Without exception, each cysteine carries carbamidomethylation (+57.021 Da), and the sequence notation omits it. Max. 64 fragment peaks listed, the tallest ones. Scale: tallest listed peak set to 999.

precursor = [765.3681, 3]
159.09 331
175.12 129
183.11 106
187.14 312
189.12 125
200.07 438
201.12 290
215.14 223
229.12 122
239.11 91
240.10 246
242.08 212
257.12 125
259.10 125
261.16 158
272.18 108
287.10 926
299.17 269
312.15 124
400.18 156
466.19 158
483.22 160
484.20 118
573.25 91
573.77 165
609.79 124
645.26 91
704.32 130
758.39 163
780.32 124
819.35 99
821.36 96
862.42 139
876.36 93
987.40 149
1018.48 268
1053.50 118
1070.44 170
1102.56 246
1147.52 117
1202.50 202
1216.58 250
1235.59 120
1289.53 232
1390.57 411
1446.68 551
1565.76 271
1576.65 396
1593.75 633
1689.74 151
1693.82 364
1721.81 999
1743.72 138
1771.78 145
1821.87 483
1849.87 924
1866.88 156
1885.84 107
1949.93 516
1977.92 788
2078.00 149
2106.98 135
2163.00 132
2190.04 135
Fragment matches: 189.12 -> y2; 261.16 -> b2; 758.39 -> b6; 1102.56 -> b9; 1446.68 -> b12; 1593.75 -> b13; 1721.81 -> b14; 1849.87 -> b15; 1977.92 -> b16; 1053.50 -> b17^2; 2163.00 -> b18; 299.17 -> y3-18; 1565.76 -> a13; 1693.82 -> a14; 1821.87 -> a15; 1949.93 -> a16
Assignment: FLRPEDSTRPSCFQQQQGL
How sure: 0.99
Competing matches: n/a
Modifications: only the fixed ones
Calculated mass: 2293.0910 Da
Bond coverage: 10 of 18
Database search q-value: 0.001
Taxon: Mus musculus
Measured neutral mass: 2293.082 Da
Cleavage: one end was not made by the enzyme

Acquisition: Species sampled: Mus musculus. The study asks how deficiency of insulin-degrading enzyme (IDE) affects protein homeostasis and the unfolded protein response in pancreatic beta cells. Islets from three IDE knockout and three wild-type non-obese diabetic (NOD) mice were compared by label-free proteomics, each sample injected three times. Conditions of this sample: strain: NOD; material: pancreatic islets. The protease here was trypsin. Spectrometer: timsTOF. Charge deconvolution was applied to those fragments whose charge was readable.